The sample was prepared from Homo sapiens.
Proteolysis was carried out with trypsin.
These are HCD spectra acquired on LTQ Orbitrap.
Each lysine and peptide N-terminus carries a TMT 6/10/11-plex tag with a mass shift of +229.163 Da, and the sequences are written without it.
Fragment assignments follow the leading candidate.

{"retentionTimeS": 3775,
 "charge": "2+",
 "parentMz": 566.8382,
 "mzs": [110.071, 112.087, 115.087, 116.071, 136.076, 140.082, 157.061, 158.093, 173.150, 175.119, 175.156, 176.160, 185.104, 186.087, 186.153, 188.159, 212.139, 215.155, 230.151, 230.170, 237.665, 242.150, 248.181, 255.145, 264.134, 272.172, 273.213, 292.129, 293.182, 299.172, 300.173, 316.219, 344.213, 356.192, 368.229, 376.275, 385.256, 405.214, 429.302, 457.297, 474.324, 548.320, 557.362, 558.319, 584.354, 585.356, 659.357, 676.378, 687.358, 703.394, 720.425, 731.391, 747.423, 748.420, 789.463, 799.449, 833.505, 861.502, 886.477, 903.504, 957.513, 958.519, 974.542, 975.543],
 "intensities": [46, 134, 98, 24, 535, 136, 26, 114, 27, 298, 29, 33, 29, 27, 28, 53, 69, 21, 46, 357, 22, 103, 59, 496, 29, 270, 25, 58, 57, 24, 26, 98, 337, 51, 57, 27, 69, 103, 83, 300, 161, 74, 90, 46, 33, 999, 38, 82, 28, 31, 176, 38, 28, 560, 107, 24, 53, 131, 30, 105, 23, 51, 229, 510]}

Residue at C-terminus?
Arginine [R].

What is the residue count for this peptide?
Residue count: 7.

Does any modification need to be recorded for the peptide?
No, nothing to report.

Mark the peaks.
175.119 = y1, 272.172 = y2, 385.256 = y3, 548.320 = y4, 676.378 = y5, 789.463 = y6, 344.213 = b1, 457.297 = b2, 585.356 = b3, 748.420 = b4, 861.502 = b5, 158.093 = y1-NH3, 255.145 = y2-NH3, 368.229 = y3-NH3, 659.357 = y5-NH3, 731.391 = b4-NH3, 316.219 = a1, 429.302 = a2, 557.362 = a3, 720.425 = a4, 833.505 = a5, 558.319 = prec-NH3++, 242.150 = internal-LQ, 264.134 = internal-QY-CO, 292.129 = internal-QY, 405.214 = internal-LQY, 112.087 = imm R-NH3, 136.076 = imm Y, 230.170 = tag ion

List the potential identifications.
{"NLQYLPR": "99%"}

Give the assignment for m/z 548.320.
m/z 548.320 corresponds to y4, i.e. the last 4 residues (YLPR), charge 1+.

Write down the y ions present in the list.
y1, y2, y3, y4, y5 and y6.